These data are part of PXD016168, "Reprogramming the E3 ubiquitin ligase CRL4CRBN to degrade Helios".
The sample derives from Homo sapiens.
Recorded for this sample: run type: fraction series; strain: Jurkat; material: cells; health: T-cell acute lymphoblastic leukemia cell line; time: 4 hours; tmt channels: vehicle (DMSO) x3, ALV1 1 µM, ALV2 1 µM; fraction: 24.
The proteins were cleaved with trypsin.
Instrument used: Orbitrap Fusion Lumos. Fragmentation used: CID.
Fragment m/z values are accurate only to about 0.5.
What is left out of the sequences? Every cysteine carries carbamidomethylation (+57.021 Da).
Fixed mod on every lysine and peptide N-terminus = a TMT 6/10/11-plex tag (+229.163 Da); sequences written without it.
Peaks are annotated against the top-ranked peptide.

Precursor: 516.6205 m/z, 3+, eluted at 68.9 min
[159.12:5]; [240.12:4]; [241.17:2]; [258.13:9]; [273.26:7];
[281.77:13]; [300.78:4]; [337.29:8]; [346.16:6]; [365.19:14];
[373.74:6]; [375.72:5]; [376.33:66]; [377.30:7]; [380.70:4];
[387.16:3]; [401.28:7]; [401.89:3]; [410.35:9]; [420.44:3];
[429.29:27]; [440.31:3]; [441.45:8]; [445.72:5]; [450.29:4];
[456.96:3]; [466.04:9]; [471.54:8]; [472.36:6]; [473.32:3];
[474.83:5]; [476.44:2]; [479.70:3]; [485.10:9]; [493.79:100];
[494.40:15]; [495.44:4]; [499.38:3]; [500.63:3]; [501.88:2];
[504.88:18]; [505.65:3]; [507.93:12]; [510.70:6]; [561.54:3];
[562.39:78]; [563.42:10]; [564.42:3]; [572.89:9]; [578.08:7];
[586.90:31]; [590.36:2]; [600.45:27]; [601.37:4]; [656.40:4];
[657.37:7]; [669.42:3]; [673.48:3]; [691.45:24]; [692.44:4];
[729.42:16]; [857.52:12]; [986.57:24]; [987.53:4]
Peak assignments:
ion	m/z
W immonium	159.12
y2^2+	281.77
b4^2+	365.19
y1	376.33
y1 M+1	377.30
y4^2+	410.35
b5^2+	429.29
y5-H2O^2+	466.04
y5^2+	474.83
b6^2+	493.79
y2	562.39
y2 M+1	563.42
b7^2+	586.90
b3	600.45
b3 M+1	601.37
y3-H2O	673.48
y3	691.45
y3 M+1	692.44
b4	729.42
b5	857.52
b6	986.57
b6 M+1	987.53
Assignment: ELQEQEWK
Match probability: 0.99
Alternatives: -
PTMs: only the fixed ones | Monoisotopic mass: 1546.8397 Da | Backbone bonds with an ion: 5 of 7 | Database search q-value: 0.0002 | From protein: Intersectin-2 (ITSN2, Q9NZM3) | Residues: 410-417 | Protein's organism: Homo sapiens